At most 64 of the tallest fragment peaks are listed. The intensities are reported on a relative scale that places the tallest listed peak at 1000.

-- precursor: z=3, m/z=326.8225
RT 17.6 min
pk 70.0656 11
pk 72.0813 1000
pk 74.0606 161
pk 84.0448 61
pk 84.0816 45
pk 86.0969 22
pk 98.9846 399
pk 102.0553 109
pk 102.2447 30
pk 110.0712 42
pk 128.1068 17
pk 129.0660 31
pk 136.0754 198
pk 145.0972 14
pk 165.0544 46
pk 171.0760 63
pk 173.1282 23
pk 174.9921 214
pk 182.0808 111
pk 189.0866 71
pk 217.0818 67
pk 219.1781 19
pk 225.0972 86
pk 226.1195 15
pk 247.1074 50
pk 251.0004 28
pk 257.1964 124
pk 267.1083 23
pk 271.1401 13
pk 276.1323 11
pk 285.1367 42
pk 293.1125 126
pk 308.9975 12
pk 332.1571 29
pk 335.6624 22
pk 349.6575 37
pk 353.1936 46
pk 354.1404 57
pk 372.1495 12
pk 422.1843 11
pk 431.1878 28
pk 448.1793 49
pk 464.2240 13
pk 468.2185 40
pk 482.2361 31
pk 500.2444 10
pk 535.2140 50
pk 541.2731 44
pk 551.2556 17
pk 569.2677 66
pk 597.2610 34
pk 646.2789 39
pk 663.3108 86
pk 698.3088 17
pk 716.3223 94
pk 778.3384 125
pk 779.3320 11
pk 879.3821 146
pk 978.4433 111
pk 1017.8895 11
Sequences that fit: {"VTDKSHEY": 0.99}
Bond coverage: 6 of 7
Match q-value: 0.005
Species: Homo sapiens
Observed mass: 977.446 Da
Order not fixed by the main ion series: H6-E7
What each peak is:
72.0813 imm. V
136.0754 imm. Y
74.0606 imm. T
879.3821 y7
293.1125 y2-H2O
778.3384 y6
182.0808 y1
102.0553 imm. E
663.3108 y5
225.0972 SH internal
189.0866 TD-CO internal
217.0818 TD internal
84.0448 imm. E-H2O
354.1404 SHE internal
535.2140 y4
448.1793 y3
353.1936 KSH internal
84.0816 imm. K-NH3
110.0712 imm. H
468.2185 DKSH internal
646.2789 y5-NH3
482.2361 KSHE internal
332.1571 y5 2+
431.1878 y7-H2O 2+
267.1083 HE internal
173.1282 a2

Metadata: The sample material stems from Homo sapiens. The sample: extract: MHC class I immunoprecipitated peptides. Protease: none. The data come from orbitrap.